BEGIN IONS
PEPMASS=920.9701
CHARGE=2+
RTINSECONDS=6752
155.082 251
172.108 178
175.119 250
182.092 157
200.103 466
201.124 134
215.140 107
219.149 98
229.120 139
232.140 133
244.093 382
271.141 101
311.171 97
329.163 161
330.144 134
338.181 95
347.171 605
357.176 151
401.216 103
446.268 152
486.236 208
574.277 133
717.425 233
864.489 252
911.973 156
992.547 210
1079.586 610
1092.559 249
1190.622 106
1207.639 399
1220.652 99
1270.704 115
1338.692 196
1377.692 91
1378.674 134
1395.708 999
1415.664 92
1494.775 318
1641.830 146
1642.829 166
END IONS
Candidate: QAFVGMQSQFGTLTLGR (99%)
Mods: none
Molecular formula: C81H129N23O24S
Precursor error: -2.4 ppm
Matched intensity: 75%
Bonds covered: 12 of 16
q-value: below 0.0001
Source protein: Outer membrane protein (Porin) (Rmet_3234, Q1LIC0)
Location: 122-138
Organism: Cupriavidus metallidurans
Stretches of unproven order: Q1-A2, G11-L13, T14-L15
Fragment annotation: 175.119 (y(1)); 232.140 (y(2)); 446.268 (y(4)); 717.425 (y(7)); 864.489 (y(8)); 992.547 (y(9)); 1079.586 (y(10)); 1207.639 (y(11)); 1338.692 (y(12)); 1395.708 (y(13)); 1494.775 (y(14)); 1641.830 (y(15)); 200.103 (b(2)); 347.171 (b(3)); 1190.622 (y(11)-NH3); 1377.692 (y(13)-H2O); 1378.674 (y(13)-NH3); 182.092 (b(2)-H2O); 329.163 (b(3)-H2O); 330.144 (b(3)-NH3); 486.236 (b(5)-NH3); 172.108 (a(2)); 911.973 (precursor-H2O²⁺); 215.140 (TL internal); 1642.829 (y(15) 13C)

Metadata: Species: Cupriavidus metallidurans CH34. Conditions of this sample: medium: Tris-buffered mineral salt medium with sodium gluconate. The proteins had been digested by trypsin. Data were collected with HCD fragmentation on Orbitrap Exploris 480.